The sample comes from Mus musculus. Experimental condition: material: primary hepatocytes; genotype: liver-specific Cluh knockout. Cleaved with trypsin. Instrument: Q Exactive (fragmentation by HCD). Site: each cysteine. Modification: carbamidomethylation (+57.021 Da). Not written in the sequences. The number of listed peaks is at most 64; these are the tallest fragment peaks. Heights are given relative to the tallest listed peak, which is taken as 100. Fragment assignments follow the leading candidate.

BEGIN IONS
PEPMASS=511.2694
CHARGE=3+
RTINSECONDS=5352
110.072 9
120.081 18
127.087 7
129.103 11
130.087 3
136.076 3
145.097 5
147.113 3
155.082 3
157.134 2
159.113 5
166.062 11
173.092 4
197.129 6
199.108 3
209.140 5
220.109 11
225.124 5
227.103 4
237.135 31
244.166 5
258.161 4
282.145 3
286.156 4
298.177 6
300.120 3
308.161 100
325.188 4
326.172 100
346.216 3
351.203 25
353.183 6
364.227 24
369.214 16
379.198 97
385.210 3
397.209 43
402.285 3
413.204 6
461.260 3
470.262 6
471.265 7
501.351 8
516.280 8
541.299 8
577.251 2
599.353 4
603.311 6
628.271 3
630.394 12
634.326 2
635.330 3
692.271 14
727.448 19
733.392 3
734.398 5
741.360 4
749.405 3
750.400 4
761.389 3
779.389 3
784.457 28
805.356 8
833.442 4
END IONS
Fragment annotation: {"129.103": "y(1)-H2O", "130.087": "y(1)-NH3", "147.113": "y(1)", "364.227": "y(6)^2", "402.285": "y(3)", "501.351": "y(4)", "577.251": "b(4)", "628.271": "b(5)-CH4SO", "630.394": "y(5)", "692.271": "b(5)", "727.448": "y(6)", "741.360": "b(6)-CH4SO", "805.356": "b(6)"}
ID: KM[Oxidation]WDDLPEVVRK 0.90
Modifications: oxidation on M2
Calculated mass: 1530.7864 Da
Mass error: -0.1 ppm
Backbone bonds with an ion: 7 of 11
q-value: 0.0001
Protein: D-beta-hydroxybutyrate dehydrogenase, mitochondrial (Bdh1, Q80XN0)
Residues: 259-270
Taxon: Mus musculus
Order not shown by the fragments: K1-D4, V10-R11